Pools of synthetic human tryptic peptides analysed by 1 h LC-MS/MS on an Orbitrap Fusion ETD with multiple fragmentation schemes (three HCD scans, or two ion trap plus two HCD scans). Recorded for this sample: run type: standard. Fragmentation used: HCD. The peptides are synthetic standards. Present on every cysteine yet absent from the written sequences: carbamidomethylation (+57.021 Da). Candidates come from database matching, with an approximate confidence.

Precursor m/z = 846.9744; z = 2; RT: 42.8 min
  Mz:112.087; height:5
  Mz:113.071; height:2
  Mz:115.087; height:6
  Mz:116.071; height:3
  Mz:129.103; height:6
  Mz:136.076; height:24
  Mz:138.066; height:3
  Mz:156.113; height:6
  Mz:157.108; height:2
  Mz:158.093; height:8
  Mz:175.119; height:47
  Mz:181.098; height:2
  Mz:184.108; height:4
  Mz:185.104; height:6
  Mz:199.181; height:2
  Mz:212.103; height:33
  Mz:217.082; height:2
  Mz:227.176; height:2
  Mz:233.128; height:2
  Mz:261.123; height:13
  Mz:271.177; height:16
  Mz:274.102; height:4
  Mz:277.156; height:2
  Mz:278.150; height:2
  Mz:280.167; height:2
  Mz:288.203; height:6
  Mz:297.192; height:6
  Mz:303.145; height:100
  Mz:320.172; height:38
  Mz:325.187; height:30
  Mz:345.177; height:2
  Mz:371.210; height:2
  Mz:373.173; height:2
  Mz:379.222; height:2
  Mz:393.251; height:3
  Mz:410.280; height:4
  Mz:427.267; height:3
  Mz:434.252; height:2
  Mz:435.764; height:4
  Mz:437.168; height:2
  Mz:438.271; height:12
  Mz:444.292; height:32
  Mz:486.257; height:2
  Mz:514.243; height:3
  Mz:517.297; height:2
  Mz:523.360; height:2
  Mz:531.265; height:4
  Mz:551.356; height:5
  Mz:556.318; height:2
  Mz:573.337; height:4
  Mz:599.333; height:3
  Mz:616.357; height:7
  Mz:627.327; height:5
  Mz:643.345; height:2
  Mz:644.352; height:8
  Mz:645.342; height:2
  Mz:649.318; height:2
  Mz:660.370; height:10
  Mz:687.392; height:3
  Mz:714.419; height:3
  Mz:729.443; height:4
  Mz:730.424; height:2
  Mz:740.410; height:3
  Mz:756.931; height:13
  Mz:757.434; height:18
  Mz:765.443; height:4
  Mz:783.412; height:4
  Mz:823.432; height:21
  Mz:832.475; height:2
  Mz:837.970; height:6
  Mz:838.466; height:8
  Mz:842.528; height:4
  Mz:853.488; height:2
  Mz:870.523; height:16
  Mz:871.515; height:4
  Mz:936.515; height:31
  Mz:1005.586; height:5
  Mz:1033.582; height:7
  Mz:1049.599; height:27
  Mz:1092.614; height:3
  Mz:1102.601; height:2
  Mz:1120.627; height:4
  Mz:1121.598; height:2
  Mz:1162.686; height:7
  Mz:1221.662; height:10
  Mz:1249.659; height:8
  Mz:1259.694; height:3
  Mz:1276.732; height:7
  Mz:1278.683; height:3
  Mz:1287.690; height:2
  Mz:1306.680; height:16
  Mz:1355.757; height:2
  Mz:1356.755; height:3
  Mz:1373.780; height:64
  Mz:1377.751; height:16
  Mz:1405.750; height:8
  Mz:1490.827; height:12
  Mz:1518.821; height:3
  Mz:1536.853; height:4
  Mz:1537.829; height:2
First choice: YRPNIILYSEGVLR [0.99]
Molecular formula: C78H125N21O21; Theoretical neutral mass: 1691.9359 Da; Explained intensity: 85%; Bond coverage: 13 of 13; Observed mass: 1691.934 Da
Peak assignments:
- R-NH3 immonium, 112.087
- Y immonium, 136.076
- y1-H2O, 157.108
- y1-NH3, 158.093
- y1, 175.119
- internal PN-CO, 184.108
- internal II-CO, 199.181
- internal PN, 212.103
- internal SE, 217.082
- internal II, 227.176
- y2-NH3, 271.177
- internal SEG, 274.102
- internal LY, 277.156
- y2, 288.203
- b2-NH3, 303.145
- b2, 320.172
- internal PNI, 325.187
- internal SEGV, 373.173
- y4-NH3, 427.267
- b7^2+, 435.764
- internal YSEG, 437.168
- internal PNII, 438.271
- y4, 444.292
- b4-NH3, 514.243
- b8^2+, 517.297
- b4, 531.265
- internal PNIIL, 551.356
- y5, 573.337
- a5, 616.357
- b5-NH3, 627.327
- y6-NH3, 643.345
- b5, 644.352
- y6, 660.370
- y12^2+, 687.392
- internal PNIILY, 714.419
- a6, 729.443
- b6-NH3, 740.410
- y13-NH3^2+, 756.931
- b6, 757.434
- y13^2+, 765.443
- y7, 823.432
- parent-H2O^2+, 837.970
- parent-NH3^2+, 838.466
- a7, 842.528
- b7-NH3, 853.488
- b7, 870.523
- y8, 936.515
- a8, 1005.586
- b8, 1033.582
- y9, 1049.599
- b9-H2O, 1102.601
- y10, 1162.686
- a10, 1221.662
- b10, 1249.659
- y11-NH3, 1259.694
- y11, 1276.732
- a11, 1278.683
- b11, 1306.680
- y12-H2O, 1355.757
- y12-NH3, 1356.755
- y12, 1373.780
- a12, 1377.751
- b12, 1405.750
- b13, 1518.821